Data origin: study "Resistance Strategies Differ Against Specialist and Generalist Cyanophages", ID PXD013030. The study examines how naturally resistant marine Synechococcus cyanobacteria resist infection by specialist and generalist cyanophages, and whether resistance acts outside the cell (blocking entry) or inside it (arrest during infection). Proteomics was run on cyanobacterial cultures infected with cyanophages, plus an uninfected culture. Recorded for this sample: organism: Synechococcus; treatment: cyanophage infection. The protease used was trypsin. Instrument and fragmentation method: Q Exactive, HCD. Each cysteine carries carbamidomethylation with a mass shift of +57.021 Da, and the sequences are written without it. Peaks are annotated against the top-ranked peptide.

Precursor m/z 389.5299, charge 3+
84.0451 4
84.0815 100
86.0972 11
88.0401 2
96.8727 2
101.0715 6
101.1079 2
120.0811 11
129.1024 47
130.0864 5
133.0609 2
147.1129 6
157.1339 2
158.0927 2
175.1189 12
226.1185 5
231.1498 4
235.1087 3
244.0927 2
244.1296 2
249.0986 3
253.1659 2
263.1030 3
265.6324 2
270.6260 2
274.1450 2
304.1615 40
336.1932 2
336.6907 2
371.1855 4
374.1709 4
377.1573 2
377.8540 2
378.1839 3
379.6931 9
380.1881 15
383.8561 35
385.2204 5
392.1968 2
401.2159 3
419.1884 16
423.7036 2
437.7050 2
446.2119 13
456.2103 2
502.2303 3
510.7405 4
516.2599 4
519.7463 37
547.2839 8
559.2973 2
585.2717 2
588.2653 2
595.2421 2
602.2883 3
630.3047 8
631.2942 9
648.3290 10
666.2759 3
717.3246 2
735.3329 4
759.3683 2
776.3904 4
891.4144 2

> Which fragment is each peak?
175.1189 [y1 +R], 304.1615 [y2 +E], 419.1884 [y3 +D], 547.2839 [y4 +K], 274.1450 [y4++], 648.3290 [y5 +T], 776.3904 [y6 +Q], 891.4144 [y7 +D], 446.2119 [y7++], 519.7463 [y8++ +F], 158.0927 [y1-NH3], 265.6324 [y4-NH3++], 759.3683 [y6-NH3], 379.6931 [y6-H2O++], 380.1881 [y6-NH3++], 510.7405 [y8-H2O++], 374.1709 [b3-NH3], 502.2303 [b4-NH3], 602.2883 [b5-H2O], 423.7036 [b7-NH3++], 101.1079 [a1], 383.8561 [precursor-NH3+++], 235.1087 [int. FD-CO], 244.0927 [int. DQ], 244.1296 [int. KD], 263.1030 [int. FD], 84.0451 [imm. E-H2O], 84.0815 [imm. K-NH3], 88.0401 [imm. D], 101.0715 [imm. Q], 120.0811 [imm. F]

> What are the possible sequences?
KFDQTKDER, 90%

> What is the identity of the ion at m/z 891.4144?
Ion y7 is the peak at m/z 891.4144: the last 7 residues (DQTKDER), charge 1+.